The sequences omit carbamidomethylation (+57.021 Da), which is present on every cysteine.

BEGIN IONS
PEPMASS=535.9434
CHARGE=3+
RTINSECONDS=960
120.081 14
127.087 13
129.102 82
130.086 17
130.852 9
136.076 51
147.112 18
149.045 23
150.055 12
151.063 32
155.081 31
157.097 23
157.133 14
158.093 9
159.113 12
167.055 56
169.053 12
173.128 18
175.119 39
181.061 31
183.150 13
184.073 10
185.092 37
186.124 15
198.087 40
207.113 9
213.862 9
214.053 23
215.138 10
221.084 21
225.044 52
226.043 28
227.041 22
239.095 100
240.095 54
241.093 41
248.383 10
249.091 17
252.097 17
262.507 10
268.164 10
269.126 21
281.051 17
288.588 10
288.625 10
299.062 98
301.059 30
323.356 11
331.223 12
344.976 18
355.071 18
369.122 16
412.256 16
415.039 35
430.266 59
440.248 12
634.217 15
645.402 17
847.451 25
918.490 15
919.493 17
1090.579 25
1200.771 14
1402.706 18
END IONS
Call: TM(ox)GPITAASDSKPSVK [probable]
Modified residues: oxidation on M2
Chemical formula: C67H116N18O25S
Intensity explained: 22%
Bonds covered: 7 of 15
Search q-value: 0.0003
Precursor neutral mass: 1604.808 Da
Residues the ladder does not order: T1-M2, G3-I5, T6-A7, S9-D10, S11-K12, P13-V15
What each peak is: 147.11 y1, 430.27 y4, 645.40 y6, 847.45 y8, 918.49 y9, 1090.58 y11, 249.09 b2, 129.10 y1-H2O, 130.09 y1-NH3, 412.26 y4-H2O, 185.09 b2-CH4SO, 919.49 y9 iso1

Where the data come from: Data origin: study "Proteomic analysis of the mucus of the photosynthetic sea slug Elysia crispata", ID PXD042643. Sampled organism(s): Elysia crispata. The study characterises the protein composition of mucus secreted by the photosynthetic sea slug Elysia crispata. Mucus was collected from laboratory-reared adults as three pooled samples (seven animals each) to assess sampling reproducibility and annotate mucus protein functions. Recorded for this sample: material: mucus; time: adult. Digestion protease: trypsin. Run on Q Exactive, fragmented with HCD.